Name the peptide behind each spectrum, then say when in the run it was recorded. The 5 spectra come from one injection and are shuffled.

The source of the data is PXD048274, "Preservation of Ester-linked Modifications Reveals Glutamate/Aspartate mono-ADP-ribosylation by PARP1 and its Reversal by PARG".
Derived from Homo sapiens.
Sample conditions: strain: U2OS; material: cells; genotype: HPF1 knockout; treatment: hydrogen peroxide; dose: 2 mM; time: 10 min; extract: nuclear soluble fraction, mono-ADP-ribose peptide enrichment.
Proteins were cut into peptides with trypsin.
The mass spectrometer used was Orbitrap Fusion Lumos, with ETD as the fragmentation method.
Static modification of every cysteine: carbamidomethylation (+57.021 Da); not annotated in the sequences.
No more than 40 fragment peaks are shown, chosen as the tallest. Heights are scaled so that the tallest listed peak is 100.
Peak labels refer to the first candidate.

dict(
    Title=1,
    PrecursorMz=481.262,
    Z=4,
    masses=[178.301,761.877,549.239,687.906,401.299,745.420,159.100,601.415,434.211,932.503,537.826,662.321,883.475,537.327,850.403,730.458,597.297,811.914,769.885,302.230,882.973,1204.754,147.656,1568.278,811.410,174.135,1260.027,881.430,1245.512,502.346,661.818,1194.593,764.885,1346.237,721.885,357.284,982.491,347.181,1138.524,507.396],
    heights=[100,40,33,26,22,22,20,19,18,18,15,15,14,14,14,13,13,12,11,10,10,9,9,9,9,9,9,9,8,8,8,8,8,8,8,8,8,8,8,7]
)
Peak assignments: z1 +R (159.10), z3 +TS (347.18), z4 +S (434.21), z5 +D (549.24), z8 +TIS (850.40), z11++ +NTK (597.30), z12++ +E (661.82), z14++ +TV (761.88), z15++ +V (811.41), c1 +R (174.14), c2 +K (302.23), c3 +V (401.30), c4 +T (502.35), c5 +V (601.42), c6 +E (730.46), c9++ +NTK (537.33), c12++ +TIS (687.91), c13++ +D (745.42), c16++ +STS (882.97), z11+H (1194.59), c9++ 13C (537.83), z15++ 13C (811.91), c16++ 13C (883.48)
Proposed peptides:
#1 RKVTVENTKTISDSTSR, probability 99%
Retention time: 33.3 min

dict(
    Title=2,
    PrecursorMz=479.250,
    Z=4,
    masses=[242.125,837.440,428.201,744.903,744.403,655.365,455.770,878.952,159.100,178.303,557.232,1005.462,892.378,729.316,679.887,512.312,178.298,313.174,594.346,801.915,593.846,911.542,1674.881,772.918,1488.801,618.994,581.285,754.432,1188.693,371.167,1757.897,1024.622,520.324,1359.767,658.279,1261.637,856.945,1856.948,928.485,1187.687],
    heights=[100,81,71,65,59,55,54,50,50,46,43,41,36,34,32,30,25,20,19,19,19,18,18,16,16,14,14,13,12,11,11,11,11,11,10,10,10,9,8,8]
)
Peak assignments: z1 +R (159.10), z3 +GP (313.17), z4 +D (428.20), z6 +KV (655.37), z7 +V (754.43), z8++ +R (455.77), z9++ +I (512.31), z10++ +Y (593.85), z12++ +TA (679.89), z14++ +GE (772.92), z15++ +E (837.44), c2 +SH (242.13), c3 +E (371.17), c5 +GE (557.23), c6 +T (658.28), c7 +A (729.32), c8 +Y (892.38), c9 +I (1005.46), c10++ +R (581.29), c13++ +VKV (744.40), c14++ +D (801.92), c16++ +GP (878.95), z8+H (911.54), z9+H (1024.62), z10+H (1187.69), z12+H (1359.77), z15+H (1674.88), z10++ 13C (594.35), c13++ 13C (744.90)
Proposed peptides:
#1 SHEGETAYIRVKVDGPR, probability 99%
Retention time: 57.1 min

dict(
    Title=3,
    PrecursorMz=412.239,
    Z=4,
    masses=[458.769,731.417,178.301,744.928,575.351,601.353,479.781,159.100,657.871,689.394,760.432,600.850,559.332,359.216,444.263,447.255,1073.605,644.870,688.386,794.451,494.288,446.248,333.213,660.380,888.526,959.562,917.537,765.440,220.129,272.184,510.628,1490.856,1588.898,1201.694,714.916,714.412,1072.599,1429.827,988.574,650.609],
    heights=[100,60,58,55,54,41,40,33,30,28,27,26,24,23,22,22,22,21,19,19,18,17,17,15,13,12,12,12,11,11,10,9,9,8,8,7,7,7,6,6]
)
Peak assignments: z1 +R (159.10), z2 +I (272.18), z3 +S (359.22), z4 +S (446.25), z5 +L (559.33), z6 +T (660.38), z7 +A (731.42), z8++ +R (444.26), z9++ +A (479.78), z10 +N (1072.60), z11++ +K (600.85), z12++ +N (657.87), z13++ +I (714.41), c2 +TT (220.13), c3 +I (333.21), c4 +N (447.26), c5 +K (575.35), c6 +N (689.39), c7 +A (760.43), c8++ +R (458.77), c9++ +A (494.29), c11 +TL (1201.69), c11++ (601.35), c12++ +S (644.87), c13++ +S (688.39), c14++ +I (744.93), z8+H (888.53), z9+H (959.56), z10+H (1073.61), z13++ 13C (714.92)
Proposed peptides:
#1 TTINKNARATLSSIR, probability 99%
Retention time: 52.6 min

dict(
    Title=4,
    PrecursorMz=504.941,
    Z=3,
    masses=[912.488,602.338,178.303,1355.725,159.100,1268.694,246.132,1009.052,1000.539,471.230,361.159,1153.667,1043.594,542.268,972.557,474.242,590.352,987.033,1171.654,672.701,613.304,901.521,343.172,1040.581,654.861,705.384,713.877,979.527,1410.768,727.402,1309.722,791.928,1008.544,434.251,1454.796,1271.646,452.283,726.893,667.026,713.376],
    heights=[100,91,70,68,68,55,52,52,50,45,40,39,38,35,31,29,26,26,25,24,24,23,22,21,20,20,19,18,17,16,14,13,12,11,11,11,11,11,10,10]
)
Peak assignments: z1 +R (159.10), z2 +S (246.13), z3 +D (361.16), z4 +I (474.24), z5 +K (602.34), z8 +IVS (901.52), z9 +A (972.56), z10 +A (1043.59), z11 +Q (1171.65), z12++ +H (654.86), z13++ +T (705.38), c3 +STH (343.17), c4 +Q (471.23), c5 +A (542.27), c6 +A (613.30), c9 +IVS (912.49), c10 +K (1040.58), c11 +I (1153.67), c12 +D (1268.69), c13 +S (1355.73), z12+H (1309.72), z13+H (1410.77)
Proposed peptides:
#1 STHQAAIVSKIDSR, probability 99%
Retention time: 46.6 min

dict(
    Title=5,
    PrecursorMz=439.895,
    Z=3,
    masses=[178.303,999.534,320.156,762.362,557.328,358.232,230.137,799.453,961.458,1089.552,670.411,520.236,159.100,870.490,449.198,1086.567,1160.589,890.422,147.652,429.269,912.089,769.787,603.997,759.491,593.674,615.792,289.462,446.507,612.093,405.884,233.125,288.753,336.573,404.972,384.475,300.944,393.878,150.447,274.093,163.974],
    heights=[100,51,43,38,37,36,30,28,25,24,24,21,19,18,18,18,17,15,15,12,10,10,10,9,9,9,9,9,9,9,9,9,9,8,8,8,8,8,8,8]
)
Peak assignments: z1 +R (159.10), z2 +A (230.14), z3 +K (358.23), z4 +A (429.27), z5 +Q (557.33), z6 +I (670.41), z7 +E (799.45), z8 +A (870.49), z9 +E (999.53), z10 +S (1086.57), c2 +QS (233.13), c3 +S (320.16), c4 +E (449.20), c5 +A (520.24), c7 +EI (762.36), c8 +Q (890.42), c9 +A (961.46), c10 +K (1089.55), c11 +A (1160.59)
Proposed peptides:
#1 QSSEAEIQAKAR, probability 99%
Retention time: 30.0 min